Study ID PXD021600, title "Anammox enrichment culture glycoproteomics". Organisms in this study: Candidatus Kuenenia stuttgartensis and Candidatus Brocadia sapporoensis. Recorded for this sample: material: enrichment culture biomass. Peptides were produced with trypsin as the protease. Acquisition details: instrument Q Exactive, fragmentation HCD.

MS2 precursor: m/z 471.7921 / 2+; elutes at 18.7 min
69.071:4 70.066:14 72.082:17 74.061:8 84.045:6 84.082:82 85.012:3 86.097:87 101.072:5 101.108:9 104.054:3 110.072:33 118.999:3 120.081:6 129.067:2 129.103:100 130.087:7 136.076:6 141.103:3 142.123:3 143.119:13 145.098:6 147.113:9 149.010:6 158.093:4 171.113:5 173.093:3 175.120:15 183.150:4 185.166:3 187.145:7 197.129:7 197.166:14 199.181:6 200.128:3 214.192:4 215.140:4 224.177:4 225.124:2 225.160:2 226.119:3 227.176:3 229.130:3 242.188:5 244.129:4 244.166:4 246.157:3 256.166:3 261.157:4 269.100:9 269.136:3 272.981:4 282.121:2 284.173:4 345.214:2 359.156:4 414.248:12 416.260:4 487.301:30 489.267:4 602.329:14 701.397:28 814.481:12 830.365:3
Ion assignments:
175.12: y1 +R
246.16: y2 +A
416.26: y4 +GI
487.30: y5 +A
602.33: y6 +D
701.40: y7 +V
814.48: y8 +I
242.19: b2 +KI
158.09: y1-NH3
229.13: y2-NH3
224.18: b2-H2O
225.16: b2-NH3
101.11: a1
214.19: a2
72.08: immonium V
84.08: immonium K-NH3
86.10: immonium L/I
Candidate peptides:
* KIVDAGIAR | 99%
Formula: C41H75N13O12; Bond coverage: 7 of 8; Precursor neutral mass: 941.570 Da; Residues the ladder does not order: G6-I7